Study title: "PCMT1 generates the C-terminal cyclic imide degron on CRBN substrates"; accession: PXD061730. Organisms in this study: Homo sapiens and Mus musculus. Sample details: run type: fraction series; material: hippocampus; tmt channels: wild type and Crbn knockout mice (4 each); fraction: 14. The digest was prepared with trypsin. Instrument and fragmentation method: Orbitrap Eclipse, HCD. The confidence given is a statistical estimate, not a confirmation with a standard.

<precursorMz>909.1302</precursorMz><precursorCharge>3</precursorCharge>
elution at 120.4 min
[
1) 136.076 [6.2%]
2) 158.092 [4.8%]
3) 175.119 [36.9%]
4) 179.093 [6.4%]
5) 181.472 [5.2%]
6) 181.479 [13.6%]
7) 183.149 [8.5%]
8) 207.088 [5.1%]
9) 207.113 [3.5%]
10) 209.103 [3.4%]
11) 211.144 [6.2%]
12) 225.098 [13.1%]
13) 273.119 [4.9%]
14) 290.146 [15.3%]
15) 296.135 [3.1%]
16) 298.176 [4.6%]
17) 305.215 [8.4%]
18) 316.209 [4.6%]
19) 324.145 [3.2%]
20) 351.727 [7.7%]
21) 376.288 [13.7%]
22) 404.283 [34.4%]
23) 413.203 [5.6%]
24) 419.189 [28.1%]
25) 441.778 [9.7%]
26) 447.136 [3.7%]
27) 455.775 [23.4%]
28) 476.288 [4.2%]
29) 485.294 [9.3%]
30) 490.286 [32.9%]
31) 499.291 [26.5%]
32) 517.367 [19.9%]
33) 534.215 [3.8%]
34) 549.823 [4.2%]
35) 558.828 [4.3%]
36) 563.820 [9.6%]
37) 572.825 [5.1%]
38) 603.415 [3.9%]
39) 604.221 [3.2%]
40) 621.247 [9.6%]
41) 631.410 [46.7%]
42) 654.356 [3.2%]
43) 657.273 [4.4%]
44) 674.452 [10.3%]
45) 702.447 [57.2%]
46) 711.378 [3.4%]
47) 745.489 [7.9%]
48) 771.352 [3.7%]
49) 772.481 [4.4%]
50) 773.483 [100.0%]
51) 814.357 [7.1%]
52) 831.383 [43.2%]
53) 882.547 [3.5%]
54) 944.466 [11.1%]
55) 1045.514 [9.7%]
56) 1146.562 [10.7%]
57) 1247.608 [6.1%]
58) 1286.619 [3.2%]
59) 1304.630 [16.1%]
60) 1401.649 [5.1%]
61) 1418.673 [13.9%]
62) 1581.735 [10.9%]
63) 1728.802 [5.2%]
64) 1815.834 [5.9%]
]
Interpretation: [TMTpro]-VINAAHSFYNGTTTLPISDEDR
Probability: 99%
Monoisotopic mass: 2724.3680 Da
Matched intensity: 89%
Bond coverage: 20 of 21
Measured neutral mass: 2724.369 Da
Order not fixed by the main ion series: P16-I17
Peaks accounted for: 175.119 [y1], 290.146 [y2], 419.189 [y3], 534.215 [y4], 621.247 [y5], 831.383 [y7], 944.466 [y8], 1045.514 [y9], 1146.562 [y10], 1247.608 [y11], 1304.630 [y12], 1418.673 [y13], 1581.735 [y14], 1728.802 [y15], 1815.834 [y16], 404.283 [b1], 517.367 [b2], 631.410 [b3], 702.447 [b4], 773.483 [b5], 455.775 [b6(2+)], 499.291 [b7(2+)], 572.825 [b8(2+)], 654.356 [b9(2+)], 711.378 [b10(2+)], 158.092 [y1-17], 273.119 [y2-17], 604.221 [y5-17], 814.357 [y7-17], 1286.619 [y12-18], 1401.649 [y13-17], 490.286 [b7-18(2+)], 563.820 [b8-18(2+)], 376.288 [a1], 603.415 [a3], 674.452 [a4], 745.489 [a5], 183.149 [int LP-28], 207.088 [int HS-18], 209.103 [int AH], 211.144 [int LP], 225.098 [int HS], 296.135 [int AHS], 298.176 [int PIS], 413.203 [int PISD], 447.136 [int SDED], 657.273 [int PISDED], 136.076 [immonium Y], 305.215 [intact tag]